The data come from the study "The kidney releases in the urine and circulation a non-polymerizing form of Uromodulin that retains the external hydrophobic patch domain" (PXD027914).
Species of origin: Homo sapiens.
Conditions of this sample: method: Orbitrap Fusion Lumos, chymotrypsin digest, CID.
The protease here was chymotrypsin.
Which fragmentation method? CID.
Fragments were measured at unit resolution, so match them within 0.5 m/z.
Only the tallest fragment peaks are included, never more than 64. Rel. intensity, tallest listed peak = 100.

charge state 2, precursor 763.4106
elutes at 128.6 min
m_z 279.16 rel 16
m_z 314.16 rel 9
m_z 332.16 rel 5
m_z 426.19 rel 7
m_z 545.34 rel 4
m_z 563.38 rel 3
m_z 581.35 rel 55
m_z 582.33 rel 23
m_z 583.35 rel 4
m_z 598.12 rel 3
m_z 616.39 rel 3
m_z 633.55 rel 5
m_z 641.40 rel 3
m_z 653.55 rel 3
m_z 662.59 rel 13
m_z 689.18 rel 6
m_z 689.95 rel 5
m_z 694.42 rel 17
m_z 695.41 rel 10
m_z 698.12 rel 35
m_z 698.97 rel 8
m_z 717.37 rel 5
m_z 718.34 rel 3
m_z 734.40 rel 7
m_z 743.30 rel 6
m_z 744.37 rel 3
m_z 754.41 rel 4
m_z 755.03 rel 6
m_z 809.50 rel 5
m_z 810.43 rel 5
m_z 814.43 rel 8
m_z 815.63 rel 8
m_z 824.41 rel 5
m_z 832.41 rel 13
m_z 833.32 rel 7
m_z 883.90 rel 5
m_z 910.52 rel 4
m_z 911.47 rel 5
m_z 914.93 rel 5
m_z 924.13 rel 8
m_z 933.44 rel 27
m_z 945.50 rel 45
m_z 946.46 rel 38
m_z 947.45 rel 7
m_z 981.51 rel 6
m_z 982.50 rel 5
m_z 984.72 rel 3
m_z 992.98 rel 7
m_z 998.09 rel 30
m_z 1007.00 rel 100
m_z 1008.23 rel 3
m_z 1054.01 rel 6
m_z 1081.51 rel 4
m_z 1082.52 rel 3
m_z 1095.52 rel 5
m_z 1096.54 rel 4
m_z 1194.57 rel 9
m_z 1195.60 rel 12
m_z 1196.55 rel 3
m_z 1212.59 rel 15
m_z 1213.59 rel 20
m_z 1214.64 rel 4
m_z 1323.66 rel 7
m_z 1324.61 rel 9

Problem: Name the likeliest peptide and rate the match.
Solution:
1) ALEPGILDTANVEAL (confidence 0.99)

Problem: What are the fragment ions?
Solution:
  314.16 b3
  332.16 y3
  545.34 y5
  563.38 b6-18
  581.35 b6
  582.33 b6 iso1
  616.39 y6
  694.42 b7
  695.41 b7 iso1
  717.37 y7
  718.34 y7 iso1
  754.41 parent-18^2
  809.50 b8
  814.43 y8-18
  832.41 y8
  833.32 y8 iso1
  910.52 b9
  945.50 y9
  981.51 b10
  1095.52 b11
  1096.54 b11 iso1
  1194.57 b12
  1195.60 y12-17
  1196.55 y12-17 iso1
  1212.59 y12
  1324.61 y13-17

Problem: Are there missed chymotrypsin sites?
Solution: Missed after L2 and L7; count 2.

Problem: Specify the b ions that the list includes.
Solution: b3, b6, b7, b8, b9, b10, b11 and b12.

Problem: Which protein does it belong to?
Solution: Vasorin (VASN, Q6EMK4), residues 183 to 197.